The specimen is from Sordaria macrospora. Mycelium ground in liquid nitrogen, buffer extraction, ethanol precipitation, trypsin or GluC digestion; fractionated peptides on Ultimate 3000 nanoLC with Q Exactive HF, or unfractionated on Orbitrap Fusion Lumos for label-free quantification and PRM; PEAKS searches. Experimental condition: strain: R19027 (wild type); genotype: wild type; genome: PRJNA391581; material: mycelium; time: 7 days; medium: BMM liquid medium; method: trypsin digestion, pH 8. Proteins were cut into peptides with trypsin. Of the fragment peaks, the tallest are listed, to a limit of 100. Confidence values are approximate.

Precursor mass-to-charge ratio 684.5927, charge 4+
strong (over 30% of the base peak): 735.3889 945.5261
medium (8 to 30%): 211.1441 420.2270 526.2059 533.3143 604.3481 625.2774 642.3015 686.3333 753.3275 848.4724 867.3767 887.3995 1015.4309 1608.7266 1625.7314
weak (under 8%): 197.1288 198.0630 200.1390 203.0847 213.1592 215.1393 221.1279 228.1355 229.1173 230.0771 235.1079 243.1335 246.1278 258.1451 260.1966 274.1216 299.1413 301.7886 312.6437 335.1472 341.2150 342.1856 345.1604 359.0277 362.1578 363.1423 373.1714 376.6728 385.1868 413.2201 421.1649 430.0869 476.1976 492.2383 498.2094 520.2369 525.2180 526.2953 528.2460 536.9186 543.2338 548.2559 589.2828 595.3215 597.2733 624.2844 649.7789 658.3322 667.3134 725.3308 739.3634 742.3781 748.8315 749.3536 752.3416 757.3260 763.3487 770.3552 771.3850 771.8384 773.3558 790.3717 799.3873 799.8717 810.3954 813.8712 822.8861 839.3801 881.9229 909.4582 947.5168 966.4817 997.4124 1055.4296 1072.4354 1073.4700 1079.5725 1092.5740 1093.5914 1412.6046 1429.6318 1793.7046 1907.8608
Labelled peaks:
197.1288 int. IT-H2O
200.1390 int. VQ-CO
203.0847 int. MA
211.1441 int. PI
215.1393 int. IT
228.1355 int. VQ
230.0771 int. DN
246.1278 int. LC[+57.0215]-CO
260.1966 y2+
274.1216 int. LC[+57.0215]
312.6437 b6-H2O++
342.1856 int. PIM
345.1604 int. ALC[+57.0215]
362.1578 b4-H2O+
363.1423 b4-NH3+
376.6728 b7-H2O++
413.2201 int. PIMA
420.2270 y3+
476.1976 int. MALC[+57.0215]
525.2180 b5-H2O+
526.2059 b5-NH3+
533.3143 y4+
543.2338 b5+
604.3481 y5+
624.2844 b6-H2O+
625.2774 b6-NH3+
642.3015 b6+
649.7789 b13-NH3++
686.3333 int. PIMALC[+57.0215]
735.3889 y6+
752.3416 b7-H2O+
753.3275 b7-NH3+
763.3487 b15-NH3++
770.3552 b7+
813.8712 b16-NH3++
848.4724 y7+
867.3767 b9-NH3+
887.3995 b17-NH3++
945.5261 y8+
997.4124 b10-H2O+
1015.4309 b10+
1055.4296 b11-NH3+
1412.6046 b14-NH3+
1429.6318 b14+
1625.7314 b16-H2O+
Candidate sequences:
- QGGHYVQGGMGKDNITFPIMALC[+57.0215]IK [99%]
Modifications: carbamidomethylation on C23
Chemical formula: C120H191N33O34S3
Calculated monoisotopic mass: 2734.3393 Da
Intensity explained: 77%
Protein's organism: Sordaria macrospora
Measured neutral mass: 2734.342 Da
Order taken from the database: Q1-Y5, G8-M10, G11-N14, I15-F17, I24-K25